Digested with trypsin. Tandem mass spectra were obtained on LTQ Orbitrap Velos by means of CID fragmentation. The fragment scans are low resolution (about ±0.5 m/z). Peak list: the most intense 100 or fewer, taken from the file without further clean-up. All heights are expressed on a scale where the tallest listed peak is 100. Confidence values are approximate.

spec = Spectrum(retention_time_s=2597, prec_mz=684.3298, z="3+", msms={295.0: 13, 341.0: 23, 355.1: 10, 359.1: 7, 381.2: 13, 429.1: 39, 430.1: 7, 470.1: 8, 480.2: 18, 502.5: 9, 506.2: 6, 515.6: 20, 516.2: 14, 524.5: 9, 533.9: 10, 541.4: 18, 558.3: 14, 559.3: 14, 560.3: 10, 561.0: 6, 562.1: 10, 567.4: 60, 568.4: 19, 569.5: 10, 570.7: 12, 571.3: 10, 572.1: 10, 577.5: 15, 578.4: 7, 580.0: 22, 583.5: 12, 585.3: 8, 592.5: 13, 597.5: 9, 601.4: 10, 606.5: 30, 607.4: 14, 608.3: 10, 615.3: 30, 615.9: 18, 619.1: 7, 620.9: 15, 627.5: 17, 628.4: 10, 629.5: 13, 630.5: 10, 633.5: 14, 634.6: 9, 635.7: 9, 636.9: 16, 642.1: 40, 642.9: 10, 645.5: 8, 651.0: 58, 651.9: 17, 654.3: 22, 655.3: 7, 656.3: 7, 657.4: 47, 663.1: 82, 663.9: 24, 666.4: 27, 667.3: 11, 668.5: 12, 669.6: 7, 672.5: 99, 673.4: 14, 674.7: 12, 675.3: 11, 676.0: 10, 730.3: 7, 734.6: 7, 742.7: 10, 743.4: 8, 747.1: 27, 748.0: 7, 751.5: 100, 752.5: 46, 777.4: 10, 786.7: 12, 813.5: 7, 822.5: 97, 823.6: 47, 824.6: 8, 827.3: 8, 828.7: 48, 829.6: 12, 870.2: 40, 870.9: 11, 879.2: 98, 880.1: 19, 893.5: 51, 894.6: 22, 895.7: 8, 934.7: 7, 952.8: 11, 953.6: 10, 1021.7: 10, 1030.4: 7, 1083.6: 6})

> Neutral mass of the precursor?
The m/z less the proton mass (1.00728), all multiplied by 3, is 2049.968 Da.

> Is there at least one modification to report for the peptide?
Yes. On the peptide: oxidation on M1 and oxidation on M2.

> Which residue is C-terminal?
K = lysine.

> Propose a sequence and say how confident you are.
M(+15.99)M(+15.99)TYLKDDQAAALSVYAK (prob. 99%)

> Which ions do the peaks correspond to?
381.2 y3, 567.4 y5, 751.5 y7, 822.5 y8, 893.5 y9, 1021.7 y10, 747.1 y14²⁺, 828.7 y15²⁺, 879.2 y16²⁺, 559.3 b4, 1030.4 b8, 580.0 b9²⁺, 615.3 b10²⁺, 651.0 b11²⁺, 786.7 b14²⁺, 654.3 b5-H2O, 568.4 y5 iso1, 655.3 b5-H2O iso1, 752.5 y7 iso1, 823.6 y8 iso1, 894.6 y9 iso1

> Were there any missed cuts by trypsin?
After K6; 1 in total.

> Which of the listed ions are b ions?
b4, b8, b9, b10, b11 and b14.